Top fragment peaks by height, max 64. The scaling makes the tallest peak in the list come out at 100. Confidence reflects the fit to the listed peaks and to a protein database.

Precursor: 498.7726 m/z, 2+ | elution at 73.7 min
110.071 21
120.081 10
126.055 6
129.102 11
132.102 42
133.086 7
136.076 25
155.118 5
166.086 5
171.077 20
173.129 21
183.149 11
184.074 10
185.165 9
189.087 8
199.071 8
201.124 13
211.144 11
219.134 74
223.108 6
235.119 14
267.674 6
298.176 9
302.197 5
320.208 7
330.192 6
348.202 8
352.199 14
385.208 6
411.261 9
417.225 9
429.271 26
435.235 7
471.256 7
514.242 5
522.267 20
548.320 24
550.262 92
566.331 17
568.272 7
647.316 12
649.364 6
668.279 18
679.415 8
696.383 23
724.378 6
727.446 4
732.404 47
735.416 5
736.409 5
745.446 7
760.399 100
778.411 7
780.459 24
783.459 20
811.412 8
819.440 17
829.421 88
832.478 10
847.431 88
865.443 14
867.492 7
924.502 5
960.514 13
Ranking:
  ESTIHPLSL (prob. 99%)
PTMs: none
Species: Homo sapiens
Precursor neutral mass: 995.531 Da
Assigned peaks: 110.07 (imm H), 132.10 (y1), 183.15 (PL-CO internal), 189.09 (a2), 199.07 (b2-H2O), 201.12 (y2-H2O), 211.14 (PL internal), 219.13 (y2), 235.12 (HP internal), 298.18 (PLS internal), 348.20 (IHP internal), 352.20 (TIH internal), 411.26 (y4-H2O), 429.27 (y4), 435.24 (HPLS internal), 548.32 (y5-H2O), 550.26 (b5-H2O), 566.33 (y5), 568.27 (b5), 647.32 (b6-H2O), 679.42 (y6), 760.40 (b7-H2O), 778.41 (b7), 780.46 (y7), 847.43 (b8-H2O), 865.44 (b8), 867.49 (y8)

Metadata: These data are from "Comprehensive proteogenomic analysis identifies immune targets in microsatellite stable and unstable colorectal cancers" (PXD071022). Taxonomy: Homo sapiens. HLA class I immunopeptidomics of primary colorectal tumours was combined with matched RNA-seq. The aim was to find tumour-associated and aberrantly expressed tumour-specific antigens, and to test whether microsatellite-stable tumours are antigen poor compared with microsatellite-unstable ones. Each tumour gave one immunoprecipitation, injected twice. The peptides were not produced by a protease digestion step. Instrument = Orbitrap Ascend.